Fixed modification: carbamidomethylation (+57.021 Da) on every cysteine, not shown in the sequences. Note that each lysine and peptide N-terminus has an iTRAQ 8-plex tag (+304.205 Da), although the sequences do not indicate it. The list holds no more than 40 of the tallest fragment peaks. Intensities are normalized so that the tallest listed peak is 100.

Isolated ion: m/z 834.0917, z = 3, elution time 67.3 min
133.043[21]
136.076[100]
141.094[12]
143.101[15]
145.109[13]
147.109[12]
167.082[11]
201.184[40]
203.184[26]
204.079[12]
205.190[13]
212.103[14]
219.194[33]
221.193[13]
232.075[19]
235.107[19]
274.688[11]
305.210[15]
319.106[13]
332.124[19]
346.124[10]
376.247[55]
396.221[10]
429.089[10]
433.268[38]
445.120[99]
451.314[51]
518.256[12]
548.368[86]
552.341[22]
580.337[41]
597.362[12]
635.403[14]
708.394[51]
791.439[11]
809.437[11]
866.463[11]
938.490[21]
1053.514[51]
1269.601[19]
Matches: {"AGFQTEDFSLYACASPK": "99%"}
Calculated monoisotopic mass: 2499.2565 Da
Mass error: -1.3 ppm
Measured neutral mass: 2499.253 Da
Order not fixed by the main ion series: F8-A12, C13-A14
Peak annotations: Imm-Y at 136.076; y2+ at 548.368; b1+ at 376.247; b7+ at 1053.514; b4+ at 708.394; y1+ at 451.314; b3+ at 580.337; b2+ at 433.268; a3+ at 552.341; Imm-C(cam) at 133.043; b6+ at 938.490; internal FS at 235.107; b9-H2O+ at 1269.601; internal AC at 232.075; whole tag at 305.210; y3+ at 635.403; internal CAS at 319.106; internal AC-CO at 204.079; y5+ at 866.463; b5+ at 809.437; y2++ at 274.688; b5-H2O+ at 791.439; internal TED at 346.124

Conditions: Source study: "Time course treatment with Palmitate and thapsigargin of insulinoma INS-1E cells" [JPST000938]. The sample was sourced from Rattus rattus. Recorded for this sample: material: INS-1E insulinoma cells; strain: INS-1E. Enzyme used for proteolysis: trypsin. Instrument: LTQ Orbitrap Velos; fragmentation: HCD.